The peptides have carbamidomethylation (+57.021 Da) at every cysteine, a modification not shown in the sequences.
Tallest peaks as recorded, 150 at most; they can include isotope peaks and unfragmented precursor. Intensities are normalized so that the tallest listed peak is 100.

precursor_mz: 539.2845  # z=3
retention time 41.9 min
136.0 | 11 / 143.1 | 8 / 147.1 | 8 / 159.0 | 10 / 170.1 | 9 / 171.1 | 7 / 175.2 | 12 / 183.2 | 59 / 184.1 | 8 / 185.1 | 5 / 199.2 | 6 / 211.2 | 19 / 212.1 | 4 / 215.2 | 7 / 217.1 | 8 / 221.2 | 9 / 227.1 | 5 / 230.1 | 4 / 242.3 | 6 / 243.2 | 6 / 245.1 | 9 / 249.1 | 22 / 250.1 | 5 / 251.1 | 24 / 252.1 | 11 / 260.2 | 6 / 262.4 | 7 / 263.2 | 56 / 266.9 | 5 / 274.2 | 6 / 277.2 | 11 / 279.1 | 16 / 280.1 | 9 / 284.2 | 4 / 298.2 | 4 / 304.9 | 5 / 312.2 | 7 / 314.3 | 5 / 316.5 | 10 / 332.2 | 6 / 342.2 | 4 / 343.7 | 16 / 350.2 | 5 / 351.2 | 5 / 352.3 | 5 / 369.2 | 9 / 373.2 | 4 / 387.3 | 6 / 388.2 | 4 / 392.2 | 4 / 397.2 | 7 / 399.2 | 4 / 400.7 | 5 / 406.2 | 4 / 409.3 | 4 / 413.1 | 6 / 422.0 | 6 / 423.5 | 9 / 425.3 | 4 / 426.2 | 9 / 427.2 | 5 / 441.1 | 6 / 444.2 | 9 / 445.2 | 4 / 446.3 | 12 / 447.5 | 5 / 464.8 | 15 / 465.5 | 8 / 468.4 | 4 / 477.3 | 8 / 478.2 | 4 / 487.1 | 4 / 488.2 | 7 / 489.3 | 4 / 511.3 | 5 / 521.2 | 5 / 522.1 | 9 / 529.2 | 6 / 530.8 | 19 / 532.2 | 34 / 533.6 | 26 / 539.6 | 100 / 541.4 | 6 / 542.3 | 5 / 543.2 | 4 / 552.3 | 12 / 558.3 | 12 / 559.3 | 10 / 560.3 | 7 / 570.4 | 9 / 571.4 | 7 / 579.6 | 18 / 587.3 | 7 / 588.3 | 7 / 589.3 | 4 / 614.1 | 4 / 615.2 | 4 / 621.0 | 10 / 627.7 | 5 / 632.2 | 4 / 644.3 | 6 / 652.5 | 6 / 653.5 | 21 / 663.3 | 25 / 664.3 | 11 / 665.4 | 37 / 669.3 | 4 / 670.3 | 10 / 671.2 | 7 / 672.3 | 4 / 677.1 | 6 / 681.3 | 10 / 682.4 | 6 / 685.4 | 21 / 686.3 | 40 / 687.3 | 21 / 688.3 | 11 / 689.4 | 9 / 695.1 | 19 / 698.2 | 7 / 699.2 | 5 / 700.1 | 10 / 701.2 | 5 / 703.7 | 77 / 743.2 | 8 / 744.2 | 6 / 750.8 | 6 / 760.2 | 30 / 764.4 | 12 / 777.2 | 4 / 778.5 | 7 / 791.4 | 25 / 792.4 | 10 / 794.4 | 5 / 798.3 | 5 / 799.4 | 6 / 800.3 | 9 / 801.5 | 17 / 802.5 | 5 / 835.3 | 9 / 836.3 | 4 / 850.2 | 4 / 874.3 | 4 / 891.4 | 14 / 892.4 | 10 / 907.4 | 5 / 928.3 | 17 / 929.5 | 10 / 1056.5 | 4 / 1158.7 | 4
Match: PITFTQHQMPLFR (confidence 99%)
Modified residues: none | Calculated mass: 1614.8341 Da | Precursor mass error: -1.5 ppm | Explained intensity: 22% | Backbone bonds with an ion: 9 of 12 | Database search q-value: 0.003 | Organism: Homo sapiens | Observed mass: 1614.832 Da | Stretches of unproven order: F4-T5, P10-F12
Peak identities:
- y1, 175.2
- y4, 532.2
- y5, 663.3
- y6, 791.4
- y7++, 464.8
- y8, 1056.5
- y11++, 703.7
- y12++, 760.2
- b2, 211.2
- b3, 312.2
- b8++, 477.3
- b6-H2O, 670.3
- a2, 183.2
- a3, 284.2
- y5 isotope, 664.3
- y6 isotope, 792.4

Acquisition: Organisms in this study: Homo sapiens and Human coronavirus OC43. Recorded for this sample: strain: HEK293; material: cells. The digesting enzyme was trypsin. Data were collected with HCD fragmentation on Orbitrap Fusion Lumos. Fragment tolerance: 0.5 m/z.